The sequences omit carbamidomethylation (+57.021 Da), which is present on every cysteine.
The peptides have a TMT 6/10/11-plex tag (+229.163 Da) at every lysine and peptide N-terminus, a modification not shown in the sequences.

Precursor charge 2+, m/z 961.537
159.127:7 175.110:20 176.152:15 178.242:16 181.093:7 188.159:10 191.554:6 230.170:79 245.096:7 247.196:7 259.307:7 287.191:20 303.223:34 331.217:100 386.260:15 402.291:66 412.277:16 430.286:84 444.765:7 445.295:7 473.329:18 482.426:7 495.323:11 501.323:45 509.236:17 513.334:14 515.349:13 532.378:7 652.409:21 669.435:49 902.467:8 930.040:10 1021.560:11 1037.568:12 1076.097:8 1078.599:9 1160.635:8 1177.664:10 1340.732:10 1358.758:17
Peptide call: TVAPM(ox)PPAQDHKR (0.99)
Chemical formula: C78[13C]8H142N22[15N]2O23S | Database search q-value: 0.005 | Protein's organism: Homo sapiens | Stretches of unproven order: P4-M5, P6-D10, K12-R13
Annotated peaks: cleaved tag at 230.170, PM(ox) internal at 245.096, a1+ at 303.223, b1+ at 331.217, a2+ at 402.291, b2-H2O+ at 412.277, b2+ at 430.286, a3+ at 473.329, HK internal at 495.323, b3+ at 501.323, PPAQD internal at 509.236, y2-NH3+ at 515.349, y2+ at 532.378, y3-NH3+ at 652.409, y3+ at 669.435, y8-NH3+ at 1160.635, y8+ at 1177.664

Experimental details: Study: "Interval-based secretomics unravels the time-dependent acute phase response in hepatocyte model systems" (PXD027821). In terms of species, the sample is from Homo sapiens. Secretomes dried, processed by SP3, digested with trypsin/LysC, TMT-labelled, pooled, high-pH reversed-phase fractionated into 8 fractions; nanoLC C18 50 cm, DDA on Q Exactive Plus or Orbitrap Fusion Lumos. Experimental condition: material: secretome (cell culture supernatant). For digestion, trypsin was used.